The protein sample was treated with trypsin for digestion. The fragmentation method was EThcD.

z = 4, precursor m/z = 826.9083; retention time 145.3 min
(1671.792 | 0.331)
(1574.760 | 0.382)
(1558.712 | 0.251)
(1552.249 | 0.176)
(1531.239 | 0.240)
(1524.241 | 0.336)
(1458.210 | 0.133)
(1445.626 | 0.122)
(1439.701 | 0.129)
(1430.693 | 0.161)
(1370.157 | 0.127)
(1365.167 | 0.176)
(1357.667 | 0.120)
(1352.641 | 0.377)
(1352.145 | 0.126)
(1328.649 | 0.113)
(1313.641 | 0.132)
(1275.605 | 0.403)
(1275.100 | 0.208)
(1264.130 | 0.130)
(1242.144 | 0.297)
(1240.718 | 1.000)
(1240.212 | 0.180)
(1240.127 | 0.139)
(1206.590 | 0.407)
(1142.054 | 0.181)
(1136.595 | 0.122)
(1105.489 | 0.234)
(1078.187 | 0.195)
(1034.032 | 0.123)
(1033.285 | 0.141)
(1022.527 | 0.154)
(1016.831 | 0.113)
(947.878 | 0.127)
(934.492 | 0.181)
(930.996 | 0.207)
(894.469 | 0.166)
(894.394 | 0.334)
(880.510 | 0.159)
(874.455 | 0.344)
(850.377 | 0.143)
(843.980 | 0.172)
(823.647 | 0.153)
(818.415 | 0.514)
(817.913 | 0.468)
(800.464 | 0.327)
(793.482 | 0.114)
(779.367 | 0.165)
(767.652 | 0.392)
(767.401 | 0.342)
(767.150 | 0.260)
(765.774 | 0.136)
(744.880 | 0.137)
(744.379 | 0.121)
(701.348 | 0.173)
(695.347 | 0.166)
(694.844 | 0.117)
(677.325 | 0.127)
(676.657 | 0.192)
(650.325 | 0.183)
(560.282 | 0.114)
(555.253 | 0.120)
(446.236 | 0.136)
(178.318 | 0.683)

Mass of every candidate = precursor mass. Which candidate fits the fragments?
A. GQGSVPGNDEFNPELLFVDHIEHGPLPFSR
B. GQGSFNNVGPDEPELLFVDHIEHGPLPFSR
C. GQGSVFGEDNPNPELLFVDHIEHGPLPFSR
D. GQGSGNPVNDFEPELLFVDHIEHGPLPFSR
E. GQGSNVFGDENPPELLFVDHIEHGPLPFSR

C
The number of matched b, y, c and z ions is 18 for A, 16 for B, 23 for C, 15 for D and 16 for E.

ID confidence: secure
Annotated peaks:
m/z 818.415: z14^2 isotope
m/z 817.913: z14^2
m/z 1275.605: c23^2 isotope
m/z 1352.641: c25^2 isotope
m/z 874.455: z15^2
m/z 894.394: c9
m/z 1671.792: c16
m/z 1558.712: c15
m/z 1105.489: c11
m/z 1275.100: c23^2
m/z 930.996: z16^2
m/z 650.325: c7
m/z 1142.054: c21^2
m/z 1552.249: z28^2
m/z 1365.167: y24^2
m/z 695.347: z12^2 isotope
m/z 894.469: z8
m/z 779.367: c8
m/z 1430.693: z25^2
m/z 744.880: z13^2 isotope
m/z 446.236: c5
m/z 1264.130: z22^2
m/z 1439.701: b27-18^2
m/z 1352.145: c25^2
m/z 1136.595: z10
m/z 1445.626: c14
m/z 744.379: z13^2
m/z 694.844: z12^2
m/z 1328.649: z23^2